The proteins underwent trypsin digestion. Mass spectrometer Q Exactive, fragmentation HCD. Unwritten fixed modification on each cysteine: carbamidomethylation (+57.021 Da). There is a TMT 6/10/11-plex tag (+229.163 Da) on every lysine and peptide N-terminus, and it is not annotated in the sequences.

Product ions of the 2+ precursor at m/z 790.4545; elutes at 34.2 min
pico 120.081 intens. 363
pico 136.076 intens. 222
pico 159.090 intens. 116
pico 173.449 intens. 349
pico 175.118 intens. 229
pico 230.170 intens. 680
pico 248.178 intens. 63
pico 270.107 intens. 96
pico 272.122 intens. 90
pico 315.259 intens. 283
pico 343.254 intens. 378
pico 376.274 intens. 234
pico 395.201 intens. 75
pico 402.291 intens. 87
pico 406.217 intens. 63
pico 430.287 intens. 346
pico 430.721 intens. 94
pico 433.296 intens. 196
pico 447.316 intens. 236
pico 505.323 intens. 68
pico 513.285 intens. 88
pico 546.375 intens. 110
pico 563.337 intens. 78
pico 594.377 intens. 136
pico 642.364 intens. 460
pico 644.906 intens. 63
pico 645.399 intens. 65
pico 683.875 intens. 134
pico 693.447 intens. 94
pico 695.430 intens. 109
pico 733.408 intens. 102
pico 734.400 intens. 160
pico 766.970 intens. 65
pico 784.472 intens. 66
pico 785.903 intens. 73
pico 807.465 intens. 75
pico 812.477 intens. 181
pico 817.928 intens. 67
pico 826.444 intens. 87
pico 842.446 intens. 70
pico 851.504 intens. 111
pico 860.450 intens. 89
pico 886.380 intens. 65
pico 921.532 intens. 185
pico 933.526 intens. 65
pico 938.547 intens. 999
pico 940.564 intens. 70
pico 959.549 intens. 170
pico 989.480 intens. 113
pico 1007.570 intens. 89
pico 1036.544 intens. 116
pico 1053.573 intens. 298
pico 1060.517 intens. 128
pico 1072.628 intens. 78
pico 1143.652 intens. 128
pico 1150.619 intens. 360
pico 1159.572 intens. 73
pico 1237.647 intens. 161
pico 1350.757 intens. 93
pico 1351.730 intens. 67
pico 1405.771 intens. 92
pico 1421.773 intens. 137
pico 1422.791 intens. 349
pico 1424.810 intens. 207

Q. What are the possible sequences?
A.
1. LSPN(+0.98)GLFLAYVR (confidence 99%)

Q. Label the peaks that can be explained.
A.
  120.081 immonium F
  136.076 immonium Y
  175.118 y1
  230.170 cleaved tag
  270.107 int(PN(+0.98)G)
  315.259 a1
  343.254 b1
  402.291 a2
  430.287 b2
  642.364 b4
  784.472 a6
  812.477 b6
  921.532 y8-NH3
  938.547 y8
  959.549 b7
  1036.544 y9-NH3
  1053.573 y9
  1072.628 b8
  1143.652 b9
  1150.619 y10
  1237.647 y11
  1405.771 b11

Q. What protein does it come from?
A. Dipeptidyl peptidase IV-like protein (MOP9.8, Q9FNF6), residues 145 to 156 (shared; other genes: 2).